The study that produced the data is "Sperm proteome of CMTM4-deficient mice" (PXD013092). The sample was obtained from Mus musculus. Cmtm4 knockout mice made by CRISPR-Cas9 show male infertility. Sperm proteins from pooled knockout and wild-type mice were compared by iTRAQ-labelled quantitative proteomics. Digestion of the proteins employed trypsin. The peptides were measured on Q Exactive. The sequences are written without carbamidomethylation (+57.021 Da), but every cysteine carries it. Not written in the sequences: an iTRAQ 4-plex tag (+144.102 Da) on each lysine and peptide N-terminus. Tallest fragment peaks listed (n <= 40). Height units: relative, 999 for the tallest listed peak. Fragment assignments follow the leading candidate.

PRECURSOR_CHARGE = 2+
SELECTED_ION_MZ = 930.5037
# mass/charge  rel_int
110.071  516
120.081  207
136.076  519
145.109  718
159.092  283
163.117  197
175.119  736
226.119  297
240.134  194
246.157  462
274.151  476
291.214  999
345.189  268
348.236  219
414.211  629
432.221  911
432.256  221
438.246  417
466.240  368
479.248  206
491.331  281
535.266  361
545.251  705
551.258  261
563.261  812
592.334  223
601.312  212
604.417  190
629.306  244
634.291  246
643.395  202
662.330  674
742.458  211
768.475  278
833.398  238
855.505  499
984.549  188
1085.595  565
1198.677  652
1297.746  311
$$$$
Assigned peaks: [(175.119, "y1 +R"), (768.475, "y7"), (855.505, "y8 +S"), (984.549, "y9 +E"), (1085.595, "y10 +T"), (1198.677, "y11 +I"), (1297.746, "y12 +V"), (274.151, "b1 +E"), (345.189, "b2 +A"), (432.221, "b3 +S"), (563.261, "b4 +M"), (662.330, "b5 +V"), (414.211, "b3-H2O"), (545.251, "b4-H2O"), (246.157, "a1"), (535.266, "a4"), (240.134, "internal-PAA"), (145.109, "cleaved tag")]
Top candidate: EASMVITESPAALQLR
Est. probability: 99%
Mods: only the fixed ones | Elemental formula: C77[13C]3H138N21[15N]O26S | Calculated monoisotopic mass: 1858.9944 Da | Error: -0.9 ppm | Share of listed intensity explained: 58% | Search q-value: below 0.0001 | Stretches of unproven order: P10-L15